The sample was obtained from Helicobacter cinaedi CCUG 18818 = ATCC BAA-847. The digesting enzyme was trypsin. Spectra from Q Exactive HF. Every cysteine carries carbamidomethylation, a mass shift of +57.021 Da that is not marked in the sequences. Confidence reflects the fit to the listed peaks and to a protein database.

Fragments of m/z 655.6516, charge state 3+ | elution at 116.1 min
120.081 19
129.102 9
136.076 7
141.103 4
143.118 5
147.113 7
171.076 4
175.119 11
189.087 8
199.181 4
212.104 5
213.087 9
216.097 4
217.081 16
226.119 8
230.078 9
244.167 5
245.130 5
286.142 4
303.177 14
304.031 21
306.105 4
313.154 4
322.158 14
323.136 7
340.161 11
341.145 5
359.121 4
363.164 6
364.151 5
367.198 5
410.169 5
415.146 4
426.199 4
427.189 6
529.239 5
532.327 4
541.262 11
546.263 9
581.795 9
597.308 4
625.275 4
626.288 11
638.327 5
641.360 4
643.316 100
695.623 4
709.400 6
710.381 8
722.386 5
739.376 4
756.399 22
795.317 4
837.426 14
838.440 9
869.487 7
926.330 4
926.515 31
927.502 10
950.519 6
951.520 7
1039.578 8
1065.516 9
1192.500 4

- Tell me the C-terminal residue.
  It is arginine (R).

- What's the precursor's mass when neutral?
  1963.933 Da, found by subtracting 1.00728 from the m/z and multiplying the difference by 3.

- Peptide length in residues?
  Residues: 17.

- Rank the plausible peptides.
  SESEFSQMLGLLPNEQR
Assignment confidence: 0.99

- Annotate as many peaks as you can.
  120.081 imm(F)
175.119 y1+
189.087 a2+
212.104 PN internal
216.097 SQ internal
217.081 b2+
245.130 ML internal
303.177 y2+
313.154 y5-H2O++
322.158 y5++
323.136 PNE-H2O internal
341.145 PNE internal
363.164 FSQ internal
364.151 SEF internal
415.146 b4-H2O+
529.239 y4-NH3+
546.263 y4+
626.288 y5-NH3+
643.316 y5+
739.376 y6-NH3+
756.399 y6+
795.317 b7+
869.487 y7+
926.515 y8+
1039.578 y9+

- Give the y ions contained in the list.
  y1, y2, y4, y5, y6, y7, y8 and y9.

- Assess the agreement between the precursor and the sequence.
  Calc. m/z 655.6509, error +1.0 ppm.

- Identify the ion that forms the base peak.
  Peak at m/z 643.316, assigned y5+: the last 5 residues (PNEQR), charge 1+.